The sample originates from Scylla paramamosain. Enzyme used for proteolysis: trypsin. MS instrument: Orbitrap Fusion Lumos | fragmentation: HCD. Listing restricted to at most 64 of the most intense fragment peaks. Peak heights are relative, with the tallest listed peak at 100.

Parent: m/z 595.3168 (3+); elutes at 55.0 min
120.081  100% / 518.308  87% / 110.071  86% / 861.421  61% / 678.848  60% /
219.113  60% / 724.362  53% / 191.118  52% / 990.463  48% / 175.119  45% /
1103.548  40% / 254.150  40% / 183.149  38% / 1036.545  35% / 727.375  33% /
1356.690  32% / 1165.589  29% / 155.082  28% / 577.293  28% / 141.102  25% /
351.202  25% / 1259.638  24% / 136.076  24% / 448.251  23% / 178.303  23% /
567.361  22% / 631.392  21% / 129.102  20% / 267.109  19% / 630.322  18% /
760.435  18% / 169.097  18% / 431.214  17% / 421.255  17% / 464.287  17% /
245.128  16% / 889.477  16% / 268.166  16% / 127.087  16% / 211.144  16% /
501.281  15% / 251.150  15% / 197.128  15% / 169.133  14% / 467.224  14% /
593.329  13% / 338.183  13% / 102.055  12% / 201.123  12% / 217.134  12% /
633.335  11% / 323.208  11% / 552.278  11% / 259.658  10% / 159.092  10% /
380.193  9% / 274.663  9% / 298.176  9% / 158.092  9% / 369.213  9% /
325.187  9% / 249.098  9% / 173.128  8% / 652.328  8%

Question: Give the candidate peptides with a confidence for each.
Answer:
#1 APISLHEFEELPFVR 0.99

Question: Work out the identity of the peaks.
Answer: imm. E 102.055, imm. H 110.071, imm. F 120.081, a2 141.102, y1-NH3 158.092, b2 169.097, y1 175.119, y4(2+) 259.658, int(PIS) 298.176, int(SLH) 338.183, b4-H2O 351.202, b4 369.213, int(LHE) 380.193, y3 421.255, b5-H2O 464.287, int(SLHE) 467.224, y4-NH3 501.281, y4 518.308, y5 631.392, y6 760.435, y7 889.477, y8 1036.545, y9 1165.589

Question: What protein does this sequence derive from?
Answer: LIM zinc-binding domain-containing protein (O3P69_004616, A0AAW0UCR7), residues 540 to 554.

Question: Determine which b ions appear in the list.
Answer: b2 and b4.

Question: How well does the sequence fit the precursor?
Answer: The theoretical value, m/z 595.3174, yields a relative error of -1.1 ppm.

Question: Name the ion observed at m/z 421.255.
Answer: The peak at m/z 421.255 is the ion y3, which here means the last 3 residues (FVR), charge 1+.